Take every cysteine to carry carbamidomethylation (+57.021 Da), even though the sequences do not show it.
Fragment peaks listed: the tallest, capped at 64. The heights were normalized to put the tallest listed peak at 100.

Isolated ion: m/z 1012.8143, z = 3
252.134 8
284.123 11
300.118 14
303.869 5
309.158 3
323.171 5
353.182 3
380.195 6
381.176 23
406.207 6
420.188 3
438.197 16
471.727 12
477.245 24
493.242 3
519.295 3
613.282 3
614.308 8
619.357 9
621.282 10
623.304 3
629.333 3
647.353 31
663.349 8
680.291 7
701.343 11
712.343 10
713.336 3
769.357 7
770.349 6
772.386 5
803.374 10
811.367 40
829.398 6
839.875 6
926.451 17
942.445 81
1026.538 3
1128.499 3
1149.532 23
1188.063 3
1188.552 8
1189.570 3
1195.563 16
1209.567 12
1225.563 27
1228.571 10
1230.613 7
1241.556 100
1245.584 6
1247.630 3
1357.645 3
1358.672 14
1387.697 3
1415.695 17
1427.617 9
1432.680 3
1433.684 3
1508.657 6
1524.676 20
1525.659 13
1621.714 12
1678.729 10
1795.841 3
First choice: GLPGPPGAPGPQGFQGPPGEP[Oxidation]GEP[Oxidation]GASGPMGPR, probability 0.90
Formula: C132H198N38O43S
Calculated monoisotopic mass: 3035.4196 Da
Error: +0.5 ppm
Matched intensity: 70%
Bonds covered: 16 of 32
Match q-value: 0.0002
Protein's organism: Homo sapiens
Neutral mass: 3035.421 Da
Fragment assignments: 614.31: y6, 701.34: y7, 772.39: y8, 829.40: y9, 942.45: y10, 471.73: y10(2+), 1128.50: y12, 1241.56: y13, 621.28: y13(2+), 1427.62: y15, 1524.68: y16, 1621.71: y17, 811.37: y17(2+), 1678.73: y18, 839.88: y18(2+), 1195.56: y25(2+), 1433.68: y31(2+), 519.30: b6, 647.35: b8, 1026.54: b12, 1230.61: b14, 1358.67: b15, 1415.70: b16, 1795.84: b20, 629.33: b8-H2O, 619.36: a8, 252.13: PGP internal, 284.12: PGE internal, 300.12: GEP[Oxidation] internal, 323.17: PPGA internal, 380.20: PGPQ internal, 381.18: PPGE internal, 406.21: PGPPG internal, 477.25: PGPPGA internal

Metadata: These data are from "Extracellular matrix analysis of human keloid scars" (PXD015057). Species sampled: Homo sapiens. The protease here was trypsin. Spectra were acquired on Q Exactive.